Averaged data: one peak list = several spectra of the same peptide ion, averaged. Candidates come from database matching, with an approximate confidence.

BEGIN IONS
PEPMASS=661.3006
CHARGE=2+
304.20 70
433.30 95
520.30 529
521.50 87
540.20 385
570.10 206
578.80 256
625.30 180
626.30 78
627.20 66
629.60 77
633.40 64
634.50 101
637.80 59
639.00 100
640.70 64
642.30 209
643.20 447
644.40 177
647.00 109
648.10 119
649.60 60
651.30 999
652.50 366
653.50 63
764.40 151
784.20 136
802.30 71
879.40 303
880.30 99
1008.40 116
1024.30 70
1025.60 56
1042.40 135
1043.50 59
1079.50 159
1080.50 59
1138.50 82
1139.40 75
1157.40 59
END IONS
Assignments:
* 304.20 = y2
* 433.30 = y3
* 520.30 = y4
* 651.30 = y5
* 764.40 = y6
* 879.40 = y7
* 1008.40 = y8
* 1079.50 = y9
* 802.30 = b7
* 633.40 = y5-H2O
* 540.20 = y9^2 or b5-H2O
* 880.30 = y7 iso1
* 1080.50 = y9 iso1
Call: ELAEDIMSEER
Match confidence: secure, 99%
PTMs: none
Chemical formula: C53H88N14O23S
Monoisotopic mass: 1320.5867 Da
Organism: Rattus norvegicus
Order not shown by the fragments: E1-L2, E10-R11

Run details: In terms of species, the sample is from Rattus norvegicus. These are CID spectra. MS2 resolution: low (0.5 m/z tolerance).